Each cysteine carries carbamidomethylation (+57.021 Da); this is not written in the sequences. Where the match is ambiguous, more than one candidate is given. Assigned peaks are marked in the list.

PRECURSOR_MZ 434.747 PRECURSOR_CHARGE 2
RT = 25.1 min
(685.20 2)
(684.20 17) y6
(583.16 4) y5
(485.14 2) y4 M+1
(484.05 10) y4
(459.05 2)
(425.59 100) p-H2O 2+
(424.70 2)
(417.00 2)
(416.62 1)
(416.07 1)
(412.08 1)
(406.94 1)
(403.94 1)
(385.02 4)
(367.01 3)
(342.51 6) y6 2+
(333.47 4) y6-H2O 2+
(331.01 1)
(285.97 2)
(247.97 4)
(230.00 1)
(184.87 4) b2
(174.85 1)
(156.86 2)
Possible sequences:
#1 LATVVQTH (very likely)
PTMs: none; Calculated monoisotopic mass: 867.4814 Da; Intensity explained: 82%; Backbone bonds with an ion: 3 of 7; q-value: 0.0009; Order not shown by the fragments: L1-A2, V5-H8

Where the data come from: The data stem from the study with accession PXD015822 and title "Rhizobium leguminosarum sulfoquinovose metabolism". Organism(s): Rhizobium cf. leguminosarum. Recorded for this sample: material: whole cell lysate; treatment: sulfoquinovose. The peptides come from proteins digested with trypsin. The instrument was LTQ Orbitrap Elite, and the fragmentation method was CID. Fragment m/z values are accurate only to about 0.5.